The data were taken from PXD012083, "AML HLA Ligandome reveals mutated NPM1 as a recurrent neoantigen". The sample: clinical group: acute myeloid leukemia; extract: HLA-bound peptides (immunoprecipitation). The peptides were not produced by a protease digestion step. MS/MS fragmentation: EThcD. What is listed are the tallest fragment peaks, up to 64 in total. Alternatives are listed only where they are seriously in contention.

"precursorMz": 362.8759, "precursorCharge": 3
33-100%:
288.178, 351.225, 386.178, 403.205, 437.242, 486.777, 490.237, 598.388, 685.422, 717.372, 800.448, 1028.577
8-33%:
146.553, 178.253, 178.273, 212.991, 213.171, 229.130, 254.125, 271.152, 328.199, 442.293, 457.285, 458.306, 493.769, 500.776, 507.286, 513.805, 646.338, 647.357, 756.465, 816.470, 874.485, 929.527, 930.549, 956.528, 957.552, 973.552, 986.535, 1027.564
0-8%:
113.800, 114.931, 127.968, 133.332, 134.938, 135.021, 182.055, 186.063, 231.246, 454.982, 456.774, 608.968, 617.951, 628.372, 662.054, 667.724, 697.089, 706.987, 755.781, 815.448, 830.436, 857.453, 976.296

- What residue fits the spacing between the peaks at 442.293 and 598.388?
  Gap: 156.095 | Match: arginine (R) | Residue mass: 156.101

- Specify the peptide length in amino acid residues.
  9 residues in total.

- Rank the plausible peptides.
  NRDSRARVL
Estimated probability: 99%

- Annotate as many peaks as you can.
  * 254.125 = b2-NH3
* 271.152 = b2
* 288.178 = c2
* 351.225 = y6++
* 386.178 = b3
* 403.205 = c3
* 437.242 = c7++
* 442.293 = z4
* 458.306 = y4
* 486.777 = c8++
* 490.237 = c4
* 598.388 = z5
* 646.338 = c5
* 685.422 = z6
* 717.372 = c6
* 800.448 = z7
* 816.470 = y7

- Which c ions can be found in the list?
  c2, c3, c4, c5, c6, c7 and c8.

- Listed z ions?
  z4, z5, z6 and z7.

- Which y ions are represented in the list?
  y4, y6 and y7.